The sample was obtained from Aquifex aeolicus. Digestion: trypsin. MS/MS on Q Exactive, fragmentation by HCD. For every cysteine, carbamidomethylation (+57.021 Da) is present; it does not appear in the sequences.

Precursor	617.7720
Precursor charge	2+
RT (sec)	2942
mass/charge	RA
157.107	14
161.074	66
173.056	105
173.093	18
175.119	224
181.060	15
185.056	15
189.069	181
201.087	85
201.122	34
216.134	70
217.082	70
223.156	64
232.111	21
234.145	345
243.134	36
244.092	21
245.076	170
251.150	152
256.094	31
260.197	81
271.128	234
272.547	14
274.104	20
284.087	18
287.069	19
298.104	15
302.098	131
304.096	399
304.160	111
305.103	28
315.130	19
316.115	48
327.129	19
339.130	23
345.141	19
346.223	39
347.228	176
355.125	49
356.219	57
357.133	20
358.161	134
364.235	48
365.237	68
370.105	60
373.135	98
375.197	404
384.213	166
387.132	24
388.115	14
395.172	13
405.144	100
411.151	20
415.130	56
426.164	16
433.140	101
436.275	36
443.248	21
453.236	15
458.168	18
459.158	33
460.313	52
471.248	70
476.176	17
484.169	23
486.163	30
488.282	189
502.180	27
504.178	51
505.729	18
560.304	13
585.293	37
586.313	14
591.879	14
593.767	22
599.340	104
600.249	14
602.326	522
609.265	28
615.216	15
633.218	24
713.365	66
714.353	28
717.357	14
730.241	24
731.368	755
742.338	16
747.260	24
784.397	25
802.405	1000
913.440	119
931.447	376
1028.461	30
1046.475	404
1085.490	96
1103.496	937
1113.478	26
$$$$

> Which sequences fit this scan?
#1 MGDEAENIAER, probability 99%

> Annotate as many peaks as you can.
{"y1-H2O": 157.11, "a2": 161.07, "internal-GD": 173.06, "internal-EA-CO": 173.09, "y1": 175.12, "b2": 189.07, "internal-EA": 201.09, "internal-DE-CO": 217.08, "internal-EN": 244.09, "internal-DE": 245.08, "internal-GDE-H2O": 284.09, "internal-DEA-H2O": 298.10, "internal-GDE": 302.10, "b3": 304.10, "y2": 304.16, "internal-AEN": 315.13, "internal-DEA": 316.12, "internal-GDEA": 373.14, "y3": 375.20, "a4": 405.14, "b4-H2O": 415.13, "b4": 433.14, "b5-H2O": 486.16, "y4": 488.28, "b5": 504.18, "y5-NH3": 585.29, "y5": 602.33, "b6": 633.22, "b7-NH3": 730.24, "y6": 731.37, "b7": 747.26, "y7-H2O": 784.40, "y7": 802.41, "y8-H2O": 913.44, "y8": 931.45, "y9-H2O": 1028.46, "y9": 1046.48, "y10-H2O": 1085.49, "y10": 1103.50}

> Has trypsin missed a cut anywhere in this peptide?
It has none.

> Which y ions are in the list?
y1, y2, y3, y4, y5, y6, y7, y8, y9 and y10.